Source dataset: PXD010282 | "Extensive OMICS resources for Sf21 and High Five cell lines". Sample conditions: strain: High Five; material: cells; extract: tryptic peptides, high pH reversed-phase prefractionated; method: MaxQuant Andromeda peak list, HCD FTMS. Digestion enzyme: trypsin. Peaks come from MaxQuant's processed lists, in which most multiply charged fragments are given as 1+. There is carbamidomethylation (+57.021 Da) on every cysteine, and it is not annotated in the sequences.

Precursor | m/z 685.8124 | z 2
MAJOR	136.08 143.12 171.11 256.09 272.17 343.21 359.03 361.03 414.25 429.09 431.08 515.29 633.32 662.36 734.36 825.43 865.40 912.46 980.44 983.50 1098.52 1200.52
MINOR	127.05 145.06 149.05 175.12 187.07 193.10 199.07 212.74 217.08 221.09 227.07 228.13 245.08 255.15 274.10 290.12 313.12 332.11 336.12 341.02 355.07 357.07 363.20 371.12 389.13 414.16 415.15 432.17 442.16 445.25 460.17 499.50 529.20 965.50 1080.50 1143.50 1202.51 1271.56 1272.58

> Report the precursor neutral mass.
The calculation (m/z − 1.00728) × 2 returns 1369.610 Da.

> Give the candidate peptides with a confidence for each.
VAGYDMTGMAAQR (prob. 99%)

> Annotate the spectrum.
136.08 = imm Y; 143.12 = a2+; 171.11 = b2+; 175.12 = y1+; 228.13 = b3+; 290.12 = internal MTG; 336.12 = internal GYD; 445.25 = y4+; 633.32 = y6+; 734.36 = y7+; 865.40 = y8+; 980.44 = y9+; 1143.50 = y10+; 1200.52 = y11+; 1271.56 = y12+

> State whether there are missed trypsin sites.
None present.

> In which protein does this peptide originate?
Sterol carrier protein 2 (LOC113497353, A0A7E5VWG5, Trichoplusia ni), residues 264 to 276.